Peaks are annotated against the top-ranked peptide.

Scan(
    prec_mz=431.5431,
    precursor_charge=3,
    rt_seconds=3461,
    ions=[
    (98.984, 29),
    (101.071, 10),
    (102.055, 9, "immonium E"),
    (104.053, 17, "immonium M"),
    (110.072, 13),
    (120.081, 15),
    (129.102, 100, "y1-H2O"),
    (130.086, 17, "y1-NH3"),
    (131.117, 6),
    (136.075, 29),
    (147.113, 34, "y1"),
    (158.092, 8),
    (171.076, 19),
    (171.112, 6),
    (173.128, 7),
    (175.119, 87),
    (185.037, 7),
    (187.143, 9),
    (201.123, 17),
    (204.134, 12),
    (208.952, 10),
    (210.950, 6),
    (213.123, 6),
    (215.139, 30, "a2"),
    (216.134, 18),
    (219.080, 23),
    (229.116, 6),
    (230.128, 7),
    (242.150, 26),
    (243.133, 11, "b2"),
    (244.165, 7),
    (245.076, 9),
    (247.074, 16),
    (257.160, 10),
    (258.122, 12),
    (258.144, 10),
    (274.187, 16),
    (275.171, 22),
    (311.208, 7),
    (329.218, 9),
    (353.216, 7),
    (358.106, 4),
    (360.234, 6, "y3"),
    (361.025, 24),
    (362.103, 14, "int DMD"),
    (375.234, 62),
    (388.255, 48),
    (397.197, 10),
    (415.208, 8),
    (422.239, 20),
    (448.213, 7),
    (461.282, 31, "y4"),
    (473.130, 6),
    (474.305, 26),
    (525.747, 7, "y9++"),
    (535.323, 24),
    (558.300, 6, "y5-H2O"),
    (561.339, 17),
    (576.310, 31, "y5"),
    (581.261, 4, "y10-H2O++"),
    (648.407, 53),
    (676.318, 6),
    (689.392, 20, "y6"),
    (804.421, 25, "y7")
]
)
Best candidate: LEDMDLDTGRK (very high, 99%)
Mods: none | Elemental formula: C52H89N15O21S | Calculated mass: 1291.6078 Da | Intensity explained: 31% | Backbone bonds with an ion: 7 of 10 | Protein: Histidine permease (HIP1, P06775) | Organism: Saccharomyces cerevisiae | Measured neutral mass: 1291.607 Da | Order taken from the database: L1-E2, D3-M4, G9-R10

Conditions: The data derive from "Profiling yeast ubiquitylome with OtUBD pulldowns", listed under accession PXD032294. Source species: Saccharomyces cerevisiae. Sample conditions: material: whole cell lysate, affinity pulldown eluate; medium: YPD; time: mid-exponential phase. The proteins underwent trypsin digestion. Measured on Q Exactive.